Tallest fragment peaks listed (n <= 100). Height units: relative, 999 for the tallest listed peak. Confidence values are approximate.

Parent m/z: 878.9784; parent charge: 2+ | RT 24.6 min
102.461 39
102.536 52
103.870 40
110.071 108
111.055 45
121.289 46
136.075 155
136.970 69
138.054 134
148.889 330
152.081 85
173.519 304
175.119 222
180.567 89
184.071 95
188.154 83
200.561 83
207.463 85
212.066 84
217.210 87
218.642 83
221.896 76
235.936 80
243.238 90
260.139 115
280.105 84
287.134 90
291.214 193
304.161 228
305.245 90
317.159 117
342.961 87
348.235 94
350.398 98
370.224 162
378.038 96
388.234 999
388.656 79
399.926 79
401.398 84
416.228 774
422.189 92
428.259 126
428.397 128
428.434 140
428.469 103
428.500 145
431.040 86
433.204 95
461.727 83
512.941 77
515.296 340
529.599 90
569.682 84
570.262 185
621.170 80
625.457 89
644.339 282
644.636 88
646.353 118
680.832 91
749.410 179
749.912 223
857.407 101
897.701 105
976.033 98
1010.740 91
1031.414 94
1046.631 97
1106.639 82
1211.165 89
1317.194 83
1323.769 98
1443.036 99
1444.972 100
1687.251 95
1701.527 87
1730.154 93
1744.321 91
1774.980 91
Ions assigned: 175.119 (y1 +R) | 304.161 (y2 +E) | 433.204 (y3 +E) | 570.262 (y4 +H) | 749.410 (y12++) | 260.139 (b1 +(+144.10)-D) | 317.159 (b2 +G) | 416.228 (b3 +V) | 515.296 (b4 +V) | 644.339 (b5 +E) | 287.134 (y2-NH3) | 388.234 (a3) | 110.071 (H immonium) | 749.912 (y12++ iso1)
Sequence: (+144.10)-DGVVEITGK(+144.10)HEER
Probability: 99%
Mods: an iTRAQ 4-plex tag on the N-terminus and an iTRAQ 4-plex tag on K9
Calculated monoisotopic mass: 1755.9359 Da
Share of listed intensity explained: 38%
Cleavages seen: 9 of 12
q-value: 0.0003
Precursor neutral mass: 1755.942 Da
Stretches of unproven order: I6-K9

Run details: Source species: Homo sapiens. Recorded for this sample: material: brain vessel tissue; groups in itraq mix: control and three intracranial aneurysm subgroups (pooled). Protease used: trypsin. MS2 spectra: HCD, acquired on LTQ Orbitrap.